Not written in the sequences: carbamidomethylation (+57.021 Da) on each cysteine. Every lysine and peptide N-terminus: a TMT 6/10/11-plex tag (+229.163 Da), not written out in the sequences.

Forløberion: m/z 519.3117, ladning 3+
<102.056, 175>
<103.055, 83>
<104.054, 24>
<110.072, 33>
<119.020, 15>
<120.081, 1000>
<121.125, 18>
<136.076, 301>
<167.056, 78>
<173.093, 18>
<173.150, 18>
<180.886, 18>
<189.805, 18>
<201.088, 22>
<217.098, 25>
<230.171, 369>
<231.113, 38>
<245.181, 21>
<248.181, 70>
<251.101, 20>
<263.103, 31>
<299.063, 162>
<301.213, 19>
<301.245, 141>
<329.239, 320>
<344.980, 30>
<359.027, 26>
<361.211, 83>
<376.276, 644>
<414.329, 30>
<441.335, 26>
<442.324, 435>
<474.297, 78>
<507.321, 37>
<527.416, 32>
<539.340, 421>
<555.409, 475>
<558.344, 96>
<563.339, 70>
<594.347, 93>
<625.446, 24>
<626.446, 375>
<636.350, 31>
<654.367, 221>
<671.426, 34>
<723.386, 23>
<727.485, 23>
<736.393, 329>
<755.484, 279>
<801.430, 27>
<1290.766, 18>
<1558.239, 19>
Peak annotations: 102.056 = immonium E | 120.081 = immonium F | 136.076 = immonium Y | 173.093 = internal AE-CO | 201.088 = internal AE | 230.171 = intact tag | 263.103 = internal FD | 301.245 = a_1 | 329.239 = b_1 | 376.276 = y_1 | 414.329 = a_2 | 442.324 = b_2 | 527.416 = a_3 | 539.340 = y_2 | 555.409 = b_3 | 626.446 = b_4 | 636.350 = y_3-H2O | 654.367 = y_3 | 755.484 = b_5 | 801.430 = y_4
Putative IDs: {"VILAEFDYK": "99%"}
Mods: only the fixed ones
Molecular formula: C69[13C]8H120N12[15N]2O19
Calculated mass: 1554.9063 Da
Precursor mass error: +4.5 ppm
Protein match: Sulfide:quinone oxidoreductase, mitochondrial (SQOR, Q9Y6N5)
Residues: 388-396
Taxon: Homo sapiens
Neutral mass: 1554.913 Da
Residues whose order the peaks leave open: none

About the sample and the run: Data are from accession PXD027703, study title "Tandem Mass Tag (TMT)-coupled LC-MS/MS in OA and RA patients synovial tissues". Source species: Homo sapiens. Recorded for this sample: run type: fraction series; material: synovial tissue; mixed groups: rheumatoid arthritis pools and osteoarthritis pools; extract: high pH reversed-phase peptide fraction. Enzyme used for proteolysis: trypsin. Fragmentation was carried out by HCD, with Q Exactive as the instrument.